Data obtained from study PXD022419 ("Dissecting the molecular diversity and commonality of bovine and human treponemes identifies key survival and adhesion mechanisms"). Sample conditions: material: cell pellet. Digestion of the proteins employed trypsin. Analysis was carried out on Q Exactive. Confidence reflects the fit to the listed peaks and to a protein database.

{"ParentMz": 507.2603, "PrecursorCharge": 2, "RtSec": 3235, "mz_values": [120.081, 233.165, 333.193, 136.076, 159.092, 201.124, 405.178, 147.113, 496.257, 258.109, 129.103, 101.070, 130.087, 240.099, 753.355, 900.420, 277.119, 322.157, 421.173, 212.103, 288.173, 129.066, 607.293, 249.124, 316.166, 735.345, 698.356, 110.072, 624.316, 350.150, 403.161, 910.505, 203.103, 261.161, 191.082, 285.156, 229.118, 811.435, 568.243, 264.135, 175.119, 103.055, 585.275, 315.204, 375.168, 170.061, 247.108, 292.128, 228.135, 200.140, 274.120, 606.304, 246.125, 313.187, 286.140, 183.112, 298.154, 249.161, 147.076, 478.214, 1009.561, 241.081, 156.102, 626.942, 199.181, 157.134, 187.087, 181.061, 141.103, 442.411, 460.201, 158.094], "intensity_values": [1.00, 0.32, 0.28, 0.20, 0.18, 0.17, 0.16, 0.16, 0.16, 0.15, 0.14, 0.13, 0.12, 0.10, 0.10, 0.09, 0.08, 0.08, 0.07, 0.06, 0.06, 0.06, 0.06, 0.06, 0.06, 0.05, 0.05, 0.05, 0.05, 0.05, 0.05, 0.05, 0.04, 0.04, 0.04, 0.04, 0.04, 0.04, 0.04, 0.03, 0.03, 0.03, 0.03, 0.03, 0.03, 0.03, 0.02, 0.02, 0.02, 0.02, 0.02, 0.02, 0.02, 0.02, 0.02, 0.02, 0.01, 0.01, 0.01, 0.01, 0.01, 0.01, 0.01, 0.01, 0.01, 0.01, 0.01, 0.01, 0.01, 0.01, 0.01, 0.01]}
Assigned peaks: {"immonium Q": 101.070, "immonium F": 120.081, "y1-18": 129.103, "y1-17": 130.087, "immonium Y": 136.076, "y1": 147.113, "immonium W": 159.092, "a2": 233.165, "internal EQ-18": 240.099, "internal FE-28": 249.124, "internal EQ": 258.109, "b2": 261.161, "internal QY-28": 264.135, "internal FE": 277.119, "internal QY": 292.128, "y2-17": 316.166, "internal YW-28": 322.157, "y2": 333.193, "internal YW": 350.150, "internal EQY-18": 403.161, "internal FEQ": 405.178, "internal EQY": 421.173, "internal QYW": 478.214, "y3": 496.257, "internal FEQY": 568.243, "y4-18": 606.304, "y4-17": 607.293, "y4": 624.316, "y5-18": 735.345, "y5": 753.355, "y6": 900.420}
Plausible peptides:
* LFEQYWK | 99%
Formula: C51H68N10O12
Precursor mass error: +4.2 ppm
Order not shown by the fragments: none